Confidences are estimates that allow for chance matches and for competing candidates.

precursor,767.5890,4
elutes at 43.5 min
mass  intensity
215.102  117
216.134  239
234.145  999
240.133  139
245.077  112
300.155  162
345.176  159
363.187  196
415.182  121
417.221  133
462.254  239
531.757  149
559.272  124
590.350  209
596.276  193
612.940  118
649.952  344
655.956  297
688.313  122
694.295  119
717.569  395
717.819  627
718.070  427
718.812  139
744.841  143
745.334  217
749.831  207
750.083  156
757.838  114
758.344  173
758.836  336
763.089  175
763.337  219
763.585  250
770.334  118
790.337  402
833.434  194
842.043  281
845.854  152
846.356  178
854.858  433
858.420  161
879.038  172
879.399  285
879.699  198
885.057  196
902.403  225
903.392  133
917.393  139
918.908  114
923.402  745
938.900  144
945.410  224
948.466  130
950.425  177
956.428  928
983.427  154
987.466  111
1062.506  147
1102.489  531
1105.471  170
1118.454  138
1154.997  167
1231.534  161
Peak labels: {"215.102": "int. VD", "216.134": "y2-H2O", "234.145": "y2", "245.077": "int. DE", "300.155": "b3", "345.176": "y3-H2O", "363.187": "y3", "415.182": "b4", "417.221": "y7++", "462.254": "y4", "531.757": "y9++", "590.350": "y5", "596.276": "y10++", "612.940": "y16+++", "655.956": "y17+++", "694.295": "y18+++", "717.569": "y25++++", "717.819": "y25++++ M+1", "718.070": "y25++++ M+2", "744.841": "b13++", "749.831": "y26++++", "750.083": "y26++++ M+1", "763.089": "parent-H2O++++", "763.337": "parent-NH3++++", "763.585": "parent-NH3++++ M+1", "770.334": "y20+++", "790.337": "y14++", "833.434": "y7", "842.043": "y22+++", "845.854": "y15-H2O++", "846.356": "y15-H2O++ M+1", "854.858": "y15++", "858.420": "b8", "885.057": "y23+++", "918.908": "y16++", "923.402": "y24+++", "938.900": "b17++", "945.410": "b25+++", "948.466": "y8", "956.428": "y25+++", "983.427": "y17++", "987.466": "b9", "1062.506": "y9", "1102.489": "b10", "1105.471": "y19++", "1154.997": "y20++", "1231.534": "b11"}
Best candidate: AEVDESKVEDEKEGSEDENDNEKVESK (confidence 99%)
Precursor error: -0.1 ppm
Intensity explained: 79%
Cleavages seen: 20 of 26
Neutral mass: 3066.327 Da

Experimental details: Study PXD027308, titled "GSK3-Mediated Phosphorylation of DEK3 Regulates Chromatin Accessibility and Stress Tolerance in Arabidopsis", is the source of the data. In terms of species, the sample is from Arabidopsis thaliana. Sample details: material: seedling nuclei; time: 10 days old; genotype: DEK3-GFP wild type; treatment: GFP immunoprecipitation; extract: anti-GFP pull-down of cross-linked nuclear extract. The digest was prepared with trypsin. Acquisition details: instrument Q Exactive, fragmentation HCD.